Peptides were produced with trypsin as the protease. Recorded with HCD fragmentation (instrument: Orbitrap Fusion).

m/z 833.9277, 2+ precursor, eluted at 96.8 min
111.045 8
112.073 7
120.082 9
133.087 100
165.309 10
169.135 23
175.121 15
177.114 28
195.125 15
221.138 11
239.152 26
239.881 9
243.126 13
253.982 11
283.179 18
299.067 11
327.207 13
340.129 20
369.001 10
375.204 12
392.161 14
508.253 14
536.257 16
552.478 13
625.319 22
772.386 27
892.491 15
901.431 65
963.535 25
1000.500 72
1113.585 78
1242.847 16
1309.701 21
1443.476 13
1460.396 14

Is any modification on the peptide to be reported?
None.

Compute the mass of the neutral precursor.
The m/z less the proton mass (1.00728), all multiplied by 2, is 1665.841 Da.

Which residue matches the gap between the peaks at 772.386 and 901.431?
With a residue mass of 129.043, glutamate (E) matches the gap of 129.045.

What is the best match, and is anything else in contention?
EGNGPVLVEFYTWR [secure]

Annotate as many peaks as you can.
{"y1": 175.121, "y4": 625.319, "y5": 772.386, "y6": 901.431, "y7": 1000.500, "y8": 1113.585, "y10": 1309.701, "b4-H2O": 340.129, "b6-H2O": 536.257, "immonium F": 120.082}

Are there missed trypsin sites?
No.